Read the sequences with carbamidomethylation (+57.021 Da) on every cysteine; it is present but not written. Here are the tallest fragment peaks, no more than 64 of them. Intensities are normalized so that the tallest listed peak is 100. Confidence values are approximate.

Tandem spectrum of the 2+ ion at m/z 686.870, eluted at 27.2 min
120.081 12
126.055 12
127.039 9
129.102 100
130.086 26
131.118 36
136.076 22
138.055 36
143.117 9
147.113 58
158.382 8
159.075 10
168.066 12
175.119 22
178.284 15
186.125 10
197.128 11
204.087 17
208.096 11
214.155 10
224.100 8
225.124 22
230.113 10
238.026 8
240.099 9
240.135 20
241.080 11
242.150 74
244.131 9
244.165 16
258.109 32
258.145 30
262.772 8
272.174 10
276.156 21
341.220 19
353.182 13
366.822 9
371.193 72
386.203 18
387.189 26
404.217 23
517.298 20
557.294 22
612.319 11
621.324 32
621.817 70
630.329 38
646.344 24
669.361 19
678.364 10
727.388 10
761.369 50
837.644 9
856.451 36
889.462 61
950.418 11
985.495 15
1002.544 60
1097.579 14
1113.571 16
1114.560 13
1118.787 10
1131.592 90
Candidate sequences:
#1 IQELKDEIEQK - 0.55
#2 IQELKDEIQEK - 0.40
Two adjacent residues could be the other way round.
Measured neutral mass: 1371.725 Da
What each peak is (first sequence): [(129.102, "y_1-H2O"), (130.086, "y_1-NH3"), (147.113, "y_1"), (214.155, "a_2"), (225.124, "b_2-NH3"), (230.113, "int. QE-CO"), (240.099, "int. QE-H2O"), (242.150, "b_2"), (244.131, "int. KD"), (258.109, "int. QE"), (258.145, "y_2-NH3"), (353.182, "b_3-H2O"), (371.193, "b_3"), (386.203, "y_3-H2O"), (387.189, "y_3-NH3"), (404.217, "y_3"), (517.298, "y_4"), (557.294, "y_9-H2O^2"), (621.324, "y_10-H2O^2"), (621.817, "y_10-NH3^2"), (630.329, "y_10^2"), (646.344, "y_5"), (678.364, "precursor-NH3^2"), (761.369, "y_6"), (856.451, "b_7"), (889.462, "y_7"), (1002.544, "y_8"), (1113.571, "y_9-H2O"), (1114.560, "y_9-NH3"), (1131.592, "y_9")]

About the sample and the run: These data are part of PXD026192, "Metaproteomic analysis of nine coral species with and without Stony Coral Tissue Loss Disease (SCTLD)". The sample: organism: Meandrina meandrites; material: coral nubbin (tissue with skeleton). Peptides were generated by digestion with trypsin. MS used: Orbitrap Fusion Lumos.